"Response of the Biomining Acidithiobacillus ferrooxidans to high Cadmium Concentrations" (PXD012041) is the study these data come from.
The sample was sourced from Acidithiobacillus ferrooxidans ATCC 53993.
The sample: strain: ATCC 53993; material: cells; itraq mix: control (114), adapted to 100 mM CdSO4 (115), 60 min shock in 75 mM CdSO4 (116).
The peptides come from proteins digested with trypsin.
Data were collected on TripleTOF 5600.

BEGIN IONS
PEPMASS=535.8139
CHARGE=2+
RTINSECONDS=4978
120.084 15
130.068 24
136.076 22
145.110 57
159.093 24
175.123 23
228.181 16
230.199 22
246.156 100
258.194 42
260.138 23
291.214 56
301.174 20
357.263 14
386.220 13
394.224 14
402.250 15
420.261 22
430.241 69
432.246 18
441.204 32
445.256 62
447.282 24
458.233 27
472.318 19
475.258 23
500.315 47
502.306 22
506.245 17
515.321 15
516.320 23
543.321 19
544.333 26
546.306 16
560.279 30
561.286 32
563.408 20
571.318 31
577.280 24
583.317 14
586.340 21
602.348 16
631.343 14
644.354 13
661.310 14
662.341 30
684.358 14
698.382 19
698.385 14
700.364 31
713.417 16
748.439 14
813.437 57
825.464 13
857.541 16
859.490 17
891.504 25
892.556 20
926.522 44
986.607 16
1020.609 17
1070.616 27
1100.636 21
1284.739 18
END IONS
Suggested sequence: [iTRAQ4plex]-ILEIPDAR (prob. 0.99)
Chemical formula: C45[13C]3H83N12[15N]O14; Precursor mass error: -11.3 ppm; Matched intensity: 28%; Bonds covered: 5 of 7; Species: Acidithiobacillus ferrooxidans; Order taken from the database: P5-D6, A7-R8
Explained peaks:
- tag ion, 145.110
- a1, 230.199
- y2, 246.156
- b1, 258.194
- y4-NH3, 441.204
- y4, 458.233
- a3, 472.318
- b3, 500.315
- y5, 571.318
- y6, 700.364
- y7, 813.437